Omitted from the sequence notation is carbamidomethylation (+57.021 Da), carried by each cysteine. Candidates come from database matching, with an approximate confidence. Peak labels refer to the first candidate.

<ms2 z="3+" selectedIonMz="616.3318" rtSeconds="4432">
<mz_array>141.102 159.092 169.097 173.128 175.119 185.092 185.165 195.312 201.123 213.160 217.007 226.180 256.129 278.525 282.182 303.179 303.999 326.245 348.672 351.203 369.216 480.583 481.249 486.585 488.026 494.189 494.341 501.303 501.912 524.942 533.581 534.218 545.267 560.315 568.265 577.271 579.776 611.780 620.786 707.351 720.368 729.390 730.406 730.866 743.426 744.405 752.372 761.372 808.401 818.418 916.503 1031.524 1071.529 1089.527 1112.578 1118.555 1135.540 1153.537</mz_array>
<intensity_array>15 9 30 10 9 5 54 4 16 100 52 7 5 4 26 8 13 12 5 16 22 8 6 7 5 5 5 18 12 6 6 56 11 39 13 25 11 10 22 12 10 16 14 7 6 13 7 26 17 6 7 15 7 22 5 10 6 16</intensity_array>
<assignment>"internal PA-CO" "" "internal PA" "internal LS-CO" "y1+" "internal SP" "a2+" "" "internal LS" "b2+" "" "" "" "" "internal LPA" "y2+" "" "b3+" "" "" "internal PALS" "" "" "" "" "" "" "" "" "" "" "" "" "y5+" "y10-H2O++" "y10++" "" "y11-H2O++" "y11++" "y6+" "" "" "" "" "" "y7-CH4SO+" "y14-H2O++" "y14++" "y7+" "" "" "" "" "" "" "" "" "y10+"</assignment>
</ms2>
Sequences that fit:
#1 VLLPALSPTM[+15.9949]TM[+15.9949]GTVQR (very high)
Mods: oxidation on M10 and oxidation on M12; Elemental formula: C79H139N21O25S2; Monoisotopic mass: 1845.9692 Da; Intensity explained: 56%; Protein's organism: Danio rerio

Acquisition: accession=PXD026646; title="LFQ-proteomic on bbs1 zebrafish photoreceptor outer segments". The analysed material came from Danio rerio. Experimental condition: material: photoreceptor outer segments (retina); genotype: bbs1 knockout; time: adult, 5 months; extract: sucrose gradient enriched outer segments. Digest: trypsin. Instrument: Q Exactive HF (fragmentation by HCD).